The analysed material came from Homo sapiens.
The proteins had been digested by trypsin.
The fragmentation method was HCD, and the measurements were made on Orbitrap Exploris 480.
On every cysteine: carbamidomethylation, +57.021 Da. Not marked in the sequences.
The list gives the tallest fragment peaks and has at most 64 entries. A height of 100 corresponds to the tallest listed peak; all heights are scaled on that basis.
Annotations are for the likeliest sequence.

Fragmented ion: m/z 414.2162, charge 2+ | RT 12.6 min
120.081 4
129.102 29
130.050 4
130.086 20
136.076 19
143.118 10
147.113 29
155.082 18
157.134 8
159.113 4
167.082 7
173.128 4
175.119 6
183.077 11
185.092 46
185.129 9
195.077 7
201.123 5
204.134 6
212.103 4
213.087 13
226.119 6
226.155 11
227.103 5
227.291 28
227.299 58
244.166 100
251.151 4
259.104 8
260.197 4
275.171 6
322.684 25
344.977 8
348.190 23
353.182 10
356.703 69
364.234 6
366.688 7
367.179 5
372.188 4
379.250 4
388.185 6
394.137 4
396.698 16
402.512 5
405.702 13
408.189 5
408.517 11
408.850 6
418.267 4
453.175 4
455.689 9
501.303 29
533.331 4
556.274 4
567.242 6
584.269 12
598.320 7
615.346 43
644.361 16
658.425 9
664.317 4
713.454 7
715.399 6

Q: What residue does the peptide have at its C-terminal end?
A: Lysine (K)

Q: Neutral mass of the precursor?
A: Neutral mass: 826.418 Da; formula: (m/z − 1.00728) × 2.

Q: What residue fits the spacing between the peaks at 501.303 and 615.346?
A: The spacing of 114.043 matches asparagine (N), whose residue mass is 114.043.

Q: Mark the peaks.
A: y1 = 147.113 | y2 = 244.166 | y5 = 501.303 | y6 = 615.346 | y7++ = 356.703 | b2 = 213.087 | b6 = 584.269 | y1-H2O = 129.102 | y1-NH3 = 130.086 | y2-H2O = 226.155 | y6-NH3 = 598.320 | y7-NH3++ = 348.190 | b2-H2O = 195.077 | b5-H2O = 453.175 | b6-NH3 = 567.242 | a2 = 185.092 | a6 = 556.274 | precursor-NH3++ = 405.702 | internal PN = 212.103 | internal NSG = 259.104 | internal NSGL = 372.188

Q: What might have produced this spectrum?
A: DPNSGLPK
Estimated probability: 0.99

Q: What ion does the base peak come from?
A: Identity of m/z 244.166: y2 - the last 2 residues (PK), charge 1+.

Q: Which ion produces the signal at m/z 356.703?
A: It is y7++ at m/z 356.703: the last 7 residues (PNSGLPK), charge 2+.